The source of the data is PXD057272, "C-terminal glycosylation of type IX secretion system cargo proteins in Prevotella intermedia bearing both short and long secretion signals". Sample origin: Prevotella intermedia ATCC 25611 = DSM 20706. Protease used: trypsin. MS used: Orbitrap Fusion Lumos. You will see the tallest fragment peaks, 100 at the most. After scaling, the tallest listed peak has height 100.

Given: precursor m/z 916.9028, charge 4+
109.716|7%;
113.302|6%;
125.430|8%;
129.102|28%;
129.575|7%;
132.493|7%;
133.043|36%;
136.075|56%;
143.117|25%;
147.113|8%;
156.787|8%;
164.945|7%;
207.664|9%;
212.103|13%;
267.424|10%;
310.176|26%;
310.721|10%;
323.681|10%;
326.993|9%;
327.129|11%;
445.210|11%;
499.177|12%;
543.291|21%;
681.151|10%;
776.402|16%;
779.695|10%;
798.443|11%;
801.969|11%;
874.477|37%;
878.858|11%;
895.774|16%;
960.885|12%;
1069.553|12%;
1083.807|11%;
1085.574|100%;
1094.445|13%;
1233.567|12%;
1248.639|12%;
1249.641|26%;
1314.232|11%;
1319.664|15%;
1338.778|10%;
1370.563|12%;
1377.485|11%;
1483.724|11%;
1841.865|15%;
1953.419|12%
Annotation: 147.113 = y1 | 310.176 = y2 | 874.477 = y7 | 1085.574 = y9 | 543.291 = y9^2 | 1248.639 = y10 | 1319.664 = y11 | 129.102 = y1-H2O | 143.117 = a2 | 327.129 = int DNP | 499.177 = int PDNGD | 133.043 = imm(C(cam)) | 136.075 = imm(Y)
Peptide: GLC(+57.02)SYM(+15.99)GDATKPSDNPDNGDAYAYPNPVRPDYK
Chance of being right: 60%
Close rivals: none found
Observed mass: 3663.582 Da